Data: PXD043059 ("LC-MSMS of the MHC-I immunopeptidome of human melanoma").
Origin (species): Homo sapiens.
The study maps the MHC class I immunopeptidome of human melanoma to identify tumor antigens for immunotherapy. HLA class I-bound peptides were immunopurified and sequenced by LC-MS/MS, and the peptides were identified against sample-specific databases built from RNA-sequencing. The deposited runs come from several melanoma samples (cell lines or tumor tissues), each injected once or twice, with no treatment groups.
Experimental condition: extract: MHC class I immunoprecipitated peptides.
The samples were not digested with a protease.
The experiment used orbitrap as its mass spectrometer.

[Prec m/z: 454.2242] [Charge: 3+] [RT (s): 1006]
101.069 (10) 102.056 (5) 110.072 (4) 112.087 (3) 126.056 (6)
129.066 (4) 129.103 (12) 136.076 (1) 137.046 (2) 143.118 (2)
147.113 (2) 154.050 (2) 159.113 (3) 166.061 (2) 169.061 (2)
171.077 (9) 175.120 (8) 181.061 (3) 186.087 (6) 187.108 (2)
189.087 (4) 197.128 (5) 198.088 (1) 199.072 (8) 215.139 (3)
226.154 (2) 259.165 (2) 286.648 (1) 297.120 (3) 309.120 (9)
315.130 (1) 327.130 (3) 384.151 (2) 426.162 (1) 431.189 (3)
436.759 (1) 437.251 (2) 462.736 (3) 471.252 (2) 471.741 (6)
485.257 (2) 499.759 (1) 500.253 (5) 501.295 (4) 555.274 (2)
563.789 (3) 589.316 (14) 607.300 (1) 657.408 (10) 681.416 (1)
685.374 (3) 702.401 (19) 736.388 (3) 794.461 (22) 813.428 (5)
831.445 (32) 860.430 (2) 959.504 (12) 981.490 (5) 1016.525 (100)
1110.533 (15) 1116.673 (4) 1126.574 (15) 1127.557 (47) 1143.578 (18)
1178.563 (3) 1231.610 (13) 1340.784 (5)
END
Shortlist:
1. ESQGQEISGNRR [99%]
Calculated mass: 1359.6491 Da | Precursor error: +1.2 ppm | Precursor neutral mass: 1359.651 Da
Assignments:
ion	m/z
y9	1016.525
y10-NH3	1127.557
y7	831.445
y6	702.401
y10-H2O	1126.574
y5	589.316
y11	1231.610
y8	959.504
y1	175.120
b2-H2O	199.072
y8-NH3++	471.741
internal QG	186.087
y9-NH3++	500.253
a1	102.056
y7-H2O	813.428
a2	189.087
b3-H2O	327.130
internal GQE-H2O	297.120
immonium R-NH3	112.087
y6-NH3	685.374
y10-H2O++	563.789
y8-H2O++	471.252
y4-NH3	485.257
b4-H2O	384.151
internal GQE	315.130
y5-NH3++	286.648
y9-H2O++	499.759
y11-H2O++	607.300